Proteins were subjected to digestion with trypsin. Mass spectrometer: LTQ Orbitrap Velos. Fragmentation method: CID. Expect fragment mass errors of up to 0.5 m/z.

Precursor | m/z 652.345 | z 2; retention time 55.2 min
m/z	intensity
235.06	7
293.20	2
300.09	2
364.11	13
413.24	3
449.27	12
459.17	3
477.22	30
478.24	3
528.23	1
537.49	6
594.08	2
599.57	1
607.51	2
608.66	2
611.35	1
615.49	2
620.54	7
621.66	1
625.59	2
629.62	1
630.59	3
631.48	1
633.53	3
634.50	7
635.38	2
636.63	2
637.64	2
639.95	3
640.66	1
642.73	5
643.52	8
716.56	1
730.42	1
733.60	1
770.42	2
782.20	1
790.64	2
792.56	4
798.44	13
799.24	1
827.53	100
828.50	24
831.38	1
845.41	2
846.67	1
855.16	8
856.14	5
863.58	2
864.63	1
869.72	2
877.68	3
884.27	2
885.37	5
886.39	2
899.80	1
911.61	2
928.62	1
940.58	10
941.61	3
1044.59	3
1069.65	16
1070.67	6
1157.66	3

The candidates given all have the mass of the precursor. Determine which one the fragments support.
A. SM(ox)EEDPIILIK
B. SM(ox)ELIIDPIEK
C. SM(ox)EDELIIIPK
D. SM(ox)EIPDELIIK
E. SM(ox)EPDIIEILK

D (SM(ox)EIPDELIIK). The number of matched b and y ions is 9 for A, 8 for B, 7 for C, 11 for D and 8 for E.

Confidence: confident, 99%
Fragment matches: y7 827.53, y8 940.58, y9 1069.65, b2 235.06, b3 364.11, b4 477.22, b9 1044.59, b10 1157.66, b4-H2O 459.17, a4 449.27, precursor-H2O++ 643.52, b4 M+1 478.24, y7 M+1 828.50, y8 M+1 941.61, y9 M+1 1070.67